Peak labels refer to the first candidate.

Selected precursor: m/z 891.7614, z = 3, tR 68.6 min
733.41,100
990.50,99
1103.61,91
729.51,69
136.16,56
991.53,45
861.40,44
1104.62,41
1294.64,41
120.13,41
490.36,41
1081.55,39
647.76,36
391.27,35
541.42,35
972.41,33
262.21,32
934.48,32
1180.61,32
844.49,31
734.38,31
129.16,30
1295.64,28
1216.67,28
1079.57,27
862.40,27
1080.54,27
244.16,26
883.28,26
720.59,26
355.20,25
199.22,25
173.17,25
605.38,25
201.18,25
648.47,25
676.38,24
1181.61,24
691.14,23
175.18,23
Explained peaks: 175.18 y1 | 262.21 y2 | 391.27 y3 | 490.36 y4 | 605.38 y5 | 676.38 y6 | 733.41 y7 | 861.40 y8 | 990.50 y9 | 1103.61 y10 | 1216.67 y11 | 934.48 b8 | 1081.55 b9 | 541.42 b9++ | 1180.61 b10 | 1294.64 b11 | 647.76 b11++ | 729.51 b12++ | 244.16 y2-H2O | 720.59 b12-H2O++ | 120.13 immonium F | 136.16 immonium Y | 734.38 y7 isotope | 862.40 y8 isotope | 991.53 y9 isotope | 1104.62 y10 isotope | 1181.61 b10 isotope | 1295.64 b11 isotope
Best candidate: AAC(+57.02)FNRVDFVNYLIEQGADVESR (very high)
Modifications: carbamidomethylation on C3 | Elemental formula: C116H177N33O38S | Monoisotopic mass: 2672.2653 Da | Bond coverage: 15 of 22 | Source protein: Ion transport domain-containing protein (A0A913XFR6) | Precursor neutral mass: 2672.262 Da | Order not shown by the fragments: A1-D8

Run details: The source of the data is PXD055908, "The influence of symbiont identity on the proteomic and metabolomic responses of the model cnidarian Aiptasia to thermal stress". The sample was prepared from Exaiptasia diaphana. For digestion, trypsin was used. Instrument and fragmentation method: Orbitrap Fusion Lumos, HCD. Low-resolution MS/MS; allow 0.5 m/z on fragment masses.